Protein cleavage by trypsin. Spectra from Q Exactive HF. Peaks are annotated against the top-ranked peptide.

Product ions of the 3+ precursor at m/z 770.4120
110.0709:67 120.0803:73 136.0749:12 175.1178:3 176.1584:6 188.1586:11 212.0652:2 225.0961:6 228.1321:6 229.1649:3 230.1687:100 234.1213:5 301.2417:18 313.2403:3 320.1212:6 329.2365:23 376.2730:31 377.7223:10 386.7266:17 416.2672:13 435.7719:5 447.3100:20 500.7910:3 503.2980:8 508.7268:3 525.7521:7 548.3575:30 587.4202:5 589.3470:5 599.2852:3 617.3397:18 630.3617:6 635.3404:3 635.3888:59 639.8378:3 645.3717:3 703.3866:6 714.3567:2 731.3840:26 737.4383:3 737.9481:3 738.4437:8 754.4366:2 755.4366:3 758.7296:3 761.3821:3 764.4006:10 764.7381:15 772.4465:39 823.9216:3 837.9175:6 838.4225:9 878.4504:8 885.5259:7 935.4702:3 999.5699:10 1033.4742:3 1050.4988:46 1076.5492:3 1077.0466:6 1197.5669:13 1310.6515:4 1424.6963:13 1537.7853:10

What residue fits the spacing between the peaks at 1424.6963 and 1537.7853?
It works out to 113.0890, which fits leucine or isoleucine (L/I) (residue mass 113.0841).

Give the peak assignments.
{"376.2730": "y1", "447.3100": "y2", "548.3575": "y3", "635.3888": "y4", "772.4465": "y5", "386.7266": "y5 2+", "885.5259": "y6", "999.5699": "y7", "630.3617": "y9 2+", "329.2365": "b1", "416.2672": "b2", "503.2980": "b3", "617.3397": "b4", "731.3840": "b5", "878.4504": "b6", "935.4702": "b7", "1050.4988": "b8", "1197.5669": "b9", "1310.6515": "b10", "1424.6963": "b11", "1537.7853": "b12", "837.9175": "b13 2+", "754.4366": "y5-H2O", "377.7223": "y5-H2O 2+", "838.4225": "y13-NH3 2+", "714.3567": "b5-NH3", "1033.4742": "b8-NH3", "301.2417": "a1", "589.3470": "a4", "703.3866": "a5", "764.4006": "precursor-H2O 3+", "764.7381": "precursor-NH3 3+", "225.0961": "internal-HS", "228.1321": "internal-LN", "320.1212": "internal-FGD", "110.0709": "imm(H)", "120.0803": "imm(F)", "230.1687": "cleaved tag"}

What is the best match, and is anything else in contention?
[TMT6plex]-VSSNNFGDFLNLHSTAK[TMT6plex]
Assignment confidence: very high, 99%
Other candidates: nothing close